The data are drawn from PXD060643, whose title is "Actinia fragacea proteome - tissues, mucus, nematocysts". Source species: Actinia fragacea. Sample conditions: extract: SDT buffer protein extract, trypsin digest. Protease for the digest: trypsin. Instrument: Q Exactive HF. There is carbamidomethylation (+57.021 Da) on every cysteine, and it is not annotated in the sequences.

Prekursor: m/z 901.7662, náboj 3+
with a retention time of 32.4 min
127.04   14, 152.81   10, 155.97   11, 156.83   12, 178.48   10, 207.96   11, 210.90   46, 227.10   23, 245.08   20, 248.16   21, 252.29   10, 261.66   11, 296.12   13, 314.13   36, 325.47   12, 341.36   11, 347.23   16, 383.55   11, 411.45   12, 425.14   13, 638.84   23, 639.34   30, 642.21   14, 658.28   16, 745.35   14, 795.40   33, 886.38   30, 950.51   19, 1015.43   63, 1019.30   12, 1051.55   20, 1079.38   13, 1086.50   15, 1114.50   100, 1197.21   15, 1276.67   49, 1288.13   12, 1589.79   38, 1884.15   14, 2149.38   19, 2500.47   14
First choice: HSASTSSIDEVPESPGATSQSTTVVTK
Assignment confidence: probable, 90%
Modified residues: none; Elemental formula: C111H183N31O47; Calculated mass: 2702.2883 Da; Bond coverage: 9 of 26; Source protein: Glutamic acid-rich protein-like (LOC116293607, A0A6P8HPD5); Residues: 41-67; Residues the ladder does not order: H1-S7, I8-D9, P12-S14, P15-A17, S19-V24, T26-K27
Assignments:
127.04   14 = n/a, 152.81   10 = n/a, 155.97   11 = n/a, 156.83   12 = n/a, 178.48   10 = n/a, 207.96   11 = n/a, 210.90   46 = n/a, 227.10   23 = PE internal, 245.08   20 = DE internal, 248.16   21 = y2, 252.29   10 = n/a, 261.66   11 = n/a, 296.12   13 = PES-H2O internal, 314.13   36 = PES internal, 325.47   12 = n/a, 341.36   11 = n/a, 347.23   16 = y3, 383.55   11 = n/a, 411.45   12 = n/a, 425.14   13 = n/a, 638.84   23 = y13(2+), 639.34   30 = y13(2+) M+1, 642.21   14 = n/a, 658.28   16 = b7, 745.35   14 = n/a, 795.40   33 = y16(2+), 886.38   30 = b9, 950.51   19 = y9, 1015.43   63 = b10, 1019.30   12 = n/a, 1051.55   20 = y10, 1079.38   13 = n/a, 1086.50   15 = a11, 1114.50   100 = b11, 1197.21   15 = n/a, 1276.67   49 = y13, 1288.13   12 = n/a, 1589.79   38 = y16, 1884.15   14 = n/a, 2149.38   19 = n/a, 2500.47   14 = n/a